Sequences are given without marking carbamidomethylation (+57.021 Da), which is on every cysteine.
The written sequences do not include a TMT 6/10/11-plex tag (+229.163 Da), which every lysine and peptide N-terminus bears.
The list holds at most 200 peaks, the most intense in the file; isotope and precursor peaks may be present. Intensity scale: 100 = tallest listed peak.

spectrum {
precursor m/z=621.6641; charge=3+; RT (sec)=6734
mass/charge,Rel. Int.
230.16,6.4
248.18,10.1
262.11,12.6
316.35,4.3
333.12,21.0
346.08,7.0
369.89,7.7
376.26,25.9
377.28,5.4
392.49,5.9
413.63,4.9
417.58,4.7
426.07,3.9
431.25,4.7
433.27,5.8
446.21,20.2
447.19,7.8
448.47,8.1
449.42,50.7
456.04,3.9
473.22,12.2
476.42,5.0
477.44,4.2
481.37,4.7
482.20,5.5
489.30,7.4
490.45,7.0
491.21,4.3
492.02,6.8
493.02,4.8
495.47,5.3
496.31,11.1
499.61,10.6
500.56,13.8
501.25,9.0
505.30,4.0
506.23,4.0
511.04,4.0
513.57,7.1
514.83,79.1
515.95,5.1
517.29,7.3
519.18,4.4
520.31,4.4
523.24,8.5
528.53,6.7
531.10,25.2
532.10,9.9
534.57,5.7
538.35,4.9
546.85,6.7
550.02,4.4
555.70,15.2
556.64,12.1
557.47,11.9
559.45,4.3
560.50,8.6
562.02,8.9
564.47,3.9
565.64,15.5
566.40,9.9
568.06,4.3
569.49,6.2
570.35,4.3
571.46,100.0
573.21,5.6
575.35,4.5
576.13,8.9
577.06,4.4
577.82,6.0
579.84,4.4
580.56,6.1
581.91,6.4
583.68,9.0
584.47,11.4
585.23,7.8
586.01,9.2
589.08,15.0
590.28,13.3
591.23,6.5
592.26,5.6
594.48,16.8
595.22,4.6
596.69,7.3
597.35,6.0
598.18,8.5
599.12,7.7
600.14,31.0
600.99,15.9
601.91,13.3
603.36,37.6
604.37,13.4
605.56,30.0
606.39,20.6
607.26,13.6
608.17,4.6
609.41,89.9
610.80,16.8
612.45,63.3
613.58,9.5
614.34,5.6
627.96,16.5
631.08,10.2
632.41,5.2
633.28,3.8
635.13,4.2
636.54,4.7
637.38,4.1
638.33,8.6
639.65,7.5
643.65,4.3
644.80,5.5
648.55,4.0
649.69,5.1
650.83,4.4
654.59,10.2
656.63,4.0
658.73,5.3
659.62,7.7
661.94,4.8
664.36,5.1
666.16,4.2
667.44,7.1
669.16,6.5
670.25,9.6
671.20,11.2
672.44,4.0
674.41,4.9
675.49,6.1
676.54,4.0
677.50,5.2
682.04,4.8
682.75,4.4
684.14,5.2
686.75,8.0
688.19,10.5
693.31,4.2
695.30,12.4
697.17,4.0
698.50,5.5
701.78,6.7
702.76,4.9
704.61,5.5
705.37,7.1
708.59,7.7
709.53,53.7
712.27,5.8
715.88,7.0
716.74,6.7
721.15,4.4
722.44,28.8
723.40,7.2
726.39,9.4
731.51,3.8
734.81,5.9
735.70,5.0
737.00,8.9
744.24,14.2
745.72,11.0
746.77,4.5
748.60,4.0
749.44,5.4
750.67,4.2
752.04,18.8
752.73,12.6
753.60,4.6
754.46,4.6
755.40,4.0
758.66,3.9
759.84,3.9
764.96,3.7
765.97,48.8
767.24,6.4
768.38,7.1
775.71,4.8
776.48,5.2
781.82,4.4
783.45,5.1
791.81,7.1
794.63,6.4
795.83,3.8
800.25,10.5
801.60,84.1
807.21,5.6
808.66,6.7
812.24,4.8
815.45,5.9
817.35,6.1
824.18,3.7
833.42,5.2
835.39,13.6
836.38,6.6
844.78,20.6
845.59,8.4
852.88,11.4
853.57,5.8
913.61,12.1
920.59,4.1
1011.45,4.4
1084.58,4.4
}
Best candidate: HQAMEAMLLYLASR
Probability correct: 99%
Molecular formula: C79[13C]4H136N21[15N]O22S2
Calculated monoisotopic mass: 1861.9746 Da
What each peak is:
| m/z | ion |
|---|---|
| 248.18 | b2²⁺ |
| 262.11 | y2 |
| 333.12 | y3 |
| 446.21 | y4 |
| 447.19 | y4 isotope |
| 449.42 | b6²⁺ |
| 514.83 | b7²⁺ |
| 571.46 | b8²⁺ |
| 609.41 | y5 |
| 627.96 | b9²⁺ |
| 709.53 | b10²⁺ |
| 722.44 | y6 |
| 723.40 | y6 isotope |
| 765.97 | b11²⁺ |
| 801.60 | b12²⁺ |
| 835.39 | y7 |
| 836.38 | y7 isotope |

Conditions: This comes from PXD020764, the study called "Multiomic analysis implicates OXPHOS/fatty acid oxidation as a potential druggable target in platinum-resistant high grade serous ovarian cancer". The sample material stems from Homo sapiens. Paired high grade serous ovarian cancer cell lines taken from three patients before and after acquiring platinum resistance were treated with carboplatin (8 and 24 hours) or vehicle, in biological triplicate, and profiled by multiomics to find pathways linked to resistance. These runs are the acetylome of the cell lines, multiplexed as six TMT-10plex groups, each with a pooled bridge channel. Cell lysates digested, acetyl-lysine peptides enriched with an antibody, TMT-10plex labelled with a pooled bridge channel, analysed by LC-MS/MS on an Orbitrap Fusion. Recorded for this sample: material: cells; health: high grade serous ovarian cancer; extract: acetyl-lysine peptide enrichment (acetylome); multiplexed conditions: cell line pairs (platinum-sensitive and resistant), carboplatin 8 h, 24 h or vehicle, plus bridge channel. Digestion of the proteins employed trypsin. Instrument: Orbitrap Fusion; fragmentation: CID. Expect fragment mass errors of up to 0.5 m/z.